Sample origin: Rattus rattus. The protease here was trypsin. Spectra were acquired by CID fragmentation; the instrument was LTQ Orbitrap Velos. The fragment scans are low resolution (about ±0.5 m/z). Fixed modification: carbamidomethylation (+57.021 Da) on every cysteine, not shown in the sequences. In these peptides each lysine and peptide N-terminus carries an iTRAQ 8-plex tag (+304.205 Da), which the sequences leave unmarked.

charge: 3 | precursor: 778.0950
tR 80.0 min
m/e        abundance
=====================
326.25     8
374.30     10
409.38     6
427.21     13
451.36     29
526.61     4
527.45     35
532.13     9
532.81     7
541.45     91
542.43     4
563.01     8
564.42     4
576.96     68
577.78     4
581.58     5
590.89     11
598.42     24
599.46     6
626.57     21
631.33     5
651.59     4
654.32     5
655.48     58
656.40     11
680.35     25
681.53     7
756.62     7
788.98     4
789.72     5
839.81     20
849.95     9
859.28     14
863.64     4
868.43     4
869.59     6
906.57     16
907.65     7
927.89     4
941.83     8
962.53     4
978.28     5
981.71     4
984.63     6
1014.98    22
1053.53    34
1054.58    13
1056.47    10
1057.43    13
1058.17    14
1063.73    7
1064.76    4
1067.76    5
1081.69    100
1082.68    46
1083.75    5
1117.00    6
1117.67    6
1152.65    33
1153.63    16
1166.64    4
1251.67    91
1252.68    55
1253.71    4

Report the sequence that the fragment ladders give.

Since the precursor at m/z 778.0950 has charge 3+, its neutral mass is 2331.263 Da.

The y series is read from the C-terminus and starts from water plus a proton (19.018):
y1 451.36: +432.34 = K(+304.21)
y2 598.42: +147.06 = F
y3 655.48: +57.06 = G
y4 756.62: +101.14 = T
y5 869.59: +112.97 = L/I
y6 984.63: +115.04 = D
y7 1081.69: +97.06 = P
Subtract the last y ion from the whole peptide (MH+): 1250.58 = a gap, left open

b ions, from the N-terminus, starting at a proton (1.007):
b? 680.35: +679.34 = a gap, left open
b? 906.57: +226.22 = a gap that fits E + P, or L/I + L/I (order open)
b? 1053.53: +146.96 = F
b? 1152.65: +99.12 = V
b? 1251.67: +99.02 = V

What the steps support is [679.34 Da][226.22 Da]FVVPDLTGFK; they leave the rest open. I and L are not distinguished.

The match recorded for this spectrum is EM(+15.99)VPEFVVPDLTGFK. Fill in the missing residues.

679.34 = (+304.21)-EM(+15.99)V (calculated 679.352)
226.22 = PE (calculated 226.095)
Its calculated mass is 2331.265 Da, and the precursor gives 2331.263.

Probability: 0.99
Labelled peaks:
mz,ion
451.36,y1
527.45,b6²⁺
541.45,y7²⁺
576.96,b7²⁺
590.89,y8²⁺
598.42,y2
599.46,y2 isotope
626.57,b8²⁺
655.48,y3
656.40,y3 isotope
680.35,b3
681.53,b3 isotope
756.62,y4
788.98,b11²⁺
839.81,b12²⁺
859.28,b13-H2O²⁺
869.59,y5
906.57,b5
907.65,b5 isotope
941.83,b14²⁺ or y14-NH3²⁺
984.63,y6
1053.53,b6
1054.58,b6 isotope
1081.69,y7
1082.68,y7 isotope
1152.65,b7
1153.63,b7 isotope
1251.67,b8
1252.68,b8 isotope